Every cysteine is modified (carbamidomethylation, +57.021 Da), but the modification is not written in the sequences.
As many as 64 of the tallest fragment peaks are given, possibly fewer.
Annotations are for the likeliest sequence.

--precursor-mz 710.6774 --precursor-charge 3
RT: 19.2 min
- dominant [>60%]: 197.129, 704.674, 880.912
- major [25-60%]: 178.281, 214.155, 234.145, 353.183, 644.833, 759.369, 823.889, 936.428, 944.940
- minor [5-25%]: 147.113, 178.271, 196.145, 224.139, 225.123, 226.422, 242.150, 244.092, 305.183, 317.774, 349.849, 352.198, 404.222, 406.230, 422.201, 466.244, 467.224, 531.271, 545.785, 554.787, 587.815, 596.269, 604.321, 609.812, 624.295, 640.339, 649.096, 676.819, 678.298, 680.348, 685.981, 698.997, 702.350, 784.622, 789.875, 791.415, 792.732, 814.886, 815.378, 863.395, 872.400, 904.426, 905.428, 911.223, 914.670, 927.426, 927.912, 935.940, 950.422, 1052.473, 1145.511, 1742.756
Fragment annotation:
| m/z | ion |
|---|---|
| 147.11 | y(1) |
| 214.16 | a(2) |
| 224.14 | b(2)-H2O |
| 225.12 | b(2)-NH3 |
| 234.15 | y(2) |
| 242.15 | b(2) |
| 244.09 | NE internal |
| 305.18 | y(3) |
| 352.20 | b(3)-H2O |
| 353.18 | b(3)-NH3 |
| 406.23 | y(4) |
| 466.24 | b(4)-H2O |
| 467.22 | b(4)-NH3 |
| 531.27 | y(9)++ |
| 587.82 | y(10)++ |
| 596.27 | b(5)-NH3 |
| 644.83 | y(11)++ |
| 702.35 | y(12)++ |
| 704.67 | precursor-H2O+++ |
| 759.37 | y(13)++ |
| 789.88 | b(13)-NH3++ |
| 814.89 | y(14)-H2O++ |
| 815.38 | y(14)-NH3++ |
| 823.89 | y(14)++ |
| 872.40 | y(15)-NH3++ |
| 880.91 | y(15)++ |
| 904.43 | b(15)-H2O++ |
| 905.43 | y(8) |
| 935.94 | y(16)-H2O++ |
| 936.43 | y(16)-NH3++ |
| 944.94 | y(16)++ |
| 1052.47 | b(9)-NH3 |
Assignment: QLQNENDNLRQQNETASK (almost certain)
Modified residues: none; Calculated monoisotopic mass: 2129.0097 Da; Precursor error: +0.3 ppm; Backbone bonds with an ion: 13 of 17; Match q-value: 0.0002; From protein: Centrosomal protein of 85 kDa-like (CEP85L, Q5SZL2)

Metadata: Organisms in this study: Homo sapiens and Mus musculus. The peptides result from digestion with trypsin. Instrument: Orbitrap Fusion Lumos, HCD.